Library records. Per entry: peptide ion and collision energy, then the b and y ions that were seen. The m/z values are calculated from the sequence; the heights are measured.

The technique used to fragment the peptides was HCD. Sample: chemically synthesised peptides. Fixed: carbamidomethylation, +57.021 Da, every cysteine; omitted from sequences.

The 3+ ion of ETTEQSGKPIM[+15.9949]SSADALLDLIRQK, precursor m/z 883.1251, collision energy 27
```
147.113 = 23 y1+
231.098 = 20 b2+
275.171 = 13 y2+
329.224 = 13 y5++
431.272 = 23 y3+
443.279 = 10 y7++
461.188 = 20 b4+
499.821 = 13 y8++
535.340 = 33 y9++
544.357 = 30 y4+
589.246 = 23 b5+
657.441 = 43 y5+
676.278 = 27 b6+
715.404 = 13 y13++
772.468 = 100 y6+
788.922 = 10 y14++
789.851 = 20 b15++
825.370 = 33 b16++
861.395 = 17 b8+
885.552 = 80 y7+
893.990 = 97 y16++
958.038 = 17 y17++
986.548 = 37 y18++
998.636 = 27 y8+
1030.064 = 67 y19++
1069.673 = 27 y9+
1071.532 = 20 b10+
1094.094 = 23 y20++
1158.615 = 23 y21++
1184.700 = 37 y10+
1187.102 = 13 b22++
1209.139 = 13 y22++
1251.131 = 17 b23++
1255.737 = 20 y11+
1259.663 = 13 y23++
1429.801 = 10 y13+
```

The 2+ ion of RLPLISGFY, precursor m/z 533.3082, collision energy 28
```
182.081 = 55 y1+
270.192 = 5 b2+
297.210 = 3 b5++
329.150 = 19 y2+
340.726 = 3 b6++
386.171 = 2 y3+
442.771 = 2 b8++
473.203 = 5 y4+
480.329 = 16 b4+
593.413 = 37 b5+
680.445 = 21 b6+
737.467 = 100 b7+
796.424 = 2 y7+
884.535 = 73 b8+
```

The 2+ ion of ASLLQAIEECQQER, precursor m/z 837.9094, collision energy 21
```
175.119 = 14 y1+
272.160 = 34 b3+
304.162 = 14 y2+
385.245 = 36 b4+
432.220 = 16 y3+
513.303 = 31 b5+
560.279 = 14 y4+
584.340 = 47 b6+
645.791 = 25 y10++
697.424 = 40 b7+
702.333 = 30 y11++
720.309 = 37 y5+
758.875 = 10 y12++
802.391 = 2 y13++
826.467 = 17 b8+
849.352 = 46 y6+
955.509 = 10 b9+
978.395 = 100 y7+
1091.479 = 61 y8+
1115.540 = 4 b10+
1162.516 = 67 y9+
1243.599 = 4 b11+
1290.574 = 39 y10+
1371.657 = 4 b12+
1403.658 = 4 y11+
1500.700 = 5 b13+
```

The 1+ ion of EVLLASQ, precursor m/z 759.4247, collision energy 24
```
147.076 = 4 y1+
229.118 = 6 b2+
234.108 = 11 y2+
305.146 = 20 y3+
342.202 = 39 b3+
418.230 = 36 y4+
455.286 = 54 b4+
526.324 = 100 b5+
531.314 = 29 y5+
613.356 = 47 b6+
```

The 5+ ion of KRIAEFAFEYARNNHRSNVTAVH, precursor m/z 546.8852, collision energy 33
```
156.077 = 100 y1+
255.145 = 6 y2+
285.203 = 1 b2+
299.687 = 3 b5++
326.182 = 1 y3+
373.221 = 4 b6++
408.740 = 2 b7++
427.230 = 1 y4+
469.325 = 2 b4+
492.591 = 2 y13+++
546.945 = 12 y14+++
589.959 = 16 y15+++
598.367 = 8 b5+
638.982 = 20 y16+++
662.661 = 10 y17+++
711.684 = 3 y18+++
745.436 = 3 b6+
816.473 = 3 b7+
826.091 = 2 b21+++
```

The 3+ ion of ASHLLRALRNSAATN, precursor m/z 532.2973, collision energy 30
```
133.061 = 71 y1+
159.076 = 4 b2+
234.108 = 21 y2+
296.135 = 9 b3+
305.146 = 2 y3+
409.219 = 5 b4+
537.294 = 4 y10++
593.836 = 32 y11++
610.355 = 4 b11++
645.873 = 32 b12++
650.378 = 26 y12++
681.392 = 100 b13++
718.908 = 29 y13++
731.916 = 76 b14++
762.424 = 8 y14++
```

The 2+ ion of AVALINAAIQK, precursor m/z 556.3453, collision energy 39
```
147.113 = 19 y1+
171.113 = 100 b2+
242.150 = 82 b3+
275.171 = 24 y2+
355.234 = 10 b4+
388.255 = 21 y3+
459.293 = 19 y4+
530.330 = 14 y5+
644.373 = 38 y6+
757.457 = 29 y7+
870.541 = 8 y8+
941.578 = 15 y9+
```

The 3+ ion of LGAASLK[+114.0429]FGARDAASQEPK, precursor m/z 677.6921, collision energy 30
```
147.113 = 6 y1+
171.113 = 33 b2+
242.150 = 31 b3+
244.166 = 39 y2+
313.187 = 6 b4+
400.219 = 4 b5+
501.267 = 3 y4+
536.773 = 4 y10++
565.283 = 13 y11++
588.299 = 4 y5+
638.818 = 39 y12++
659.336 = 5 y6+
722.389 = 2 b14++
730.373 = 4 y7+
755.441 = 2 b7+
759.887 = 51 y13++
816.429 = 41 y14++
829.934 = 1 b16++
845.400 = 2 y8+
859.945 = 100 y15++
894.455 = 3 b17++
895.463 = 61 y16++
930.982 = 27 y17++
959.492 = 72 y18++
1276.628 = 3 y12+
```

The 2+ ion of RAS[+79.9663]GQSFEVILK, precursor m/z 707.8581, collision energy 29
```
147.113 = 60 y1+
228.146 = 24 b2+
260.197 = 88 y2+
373.281 = 36 y3+
395.144 = 6 b3+
472.187 = 35 b8++
472.349 = 23 y4+
521.721 = 31 b9++
578.263 = 13 b10++
580.224 = 10 b5+
943.367 = 60 b8+
1020.572 = 28 y9+
1042.435 = 100 b9+
1155.519 = 76 b10+
1187.571 = 13 y10+
1268.604 = 27 b11+
```

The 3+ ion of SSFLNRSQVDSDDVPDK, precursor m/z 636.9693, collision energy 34
```
147.113 = 18 y1+
175.071 = 14 b2+
262.140 = 15 y2+
322.140 = 4 b3+
359.193 = 100 y3+
458.261 = 20 y4+
573.288 = 11 y5+
680.821 = 2 y12++
688.315 = 4 y6+
705.368 = 3 b6+
737.842 = 19 y13++
775.347 = 10 y7+
792.400 = 2 b7+
794.384 = 23 y14++
867.918 = 12 y15++
890.374 = 13 y8+
911.434 = 2 y16++
920.458 = 8 b8+
989.442 = 6 y9+
1117.501 = 3 y10+
1451.640 = 1 b13+
```

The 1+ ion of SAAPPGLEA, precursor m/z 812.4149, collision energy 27
```
230.114 = 1 b3+
327.166 = 2 b4+
481.241 = 1 b6+
486.256 = 5 y5+
583.309 = 100 y6+
594.325 = 11 b7+
654.346 = 8 y7+
723.367 = 6 b8+
```

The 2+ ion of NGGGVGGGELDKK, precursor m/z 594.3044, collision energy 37
```
147.113 = 10 y1+
172.072 = 35 b2+
229.093 = 18 b3+
275.208 = 32 y2+
286.115 = 44 b4+
373.706 = 2 y7++
385.183 = 3 b5+
390.235 = 12 y3+
402.217 = 9 y8++
451.751 = 3 y9++
480.261 = 2 y10++
503.319 = 9 y4+
508.772 = 7 y11++
537.283 = 11 y12++
632.361 = 2 y5+
689.383 = 7 y6+
746.404 = 18 y7+
803.426 = 100 y8+
902.494 = 11 y9+
959.516 = 13 y10+
1016.537 = 12 y11+
1073.559 = 4 y12+
```

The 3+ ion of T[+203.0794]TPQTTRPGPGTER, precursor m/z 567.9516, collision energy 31
```
175.119 = 15 y1+
485.757 = 2 y9++
536.281 = 18 y10++
559.283 = 2 y5+
600.310 = 10 y11++
648.836 = 100 y12++
699.360 = 2 y13++
699.847 = 5 b12++
713.358 = 16 y7+
```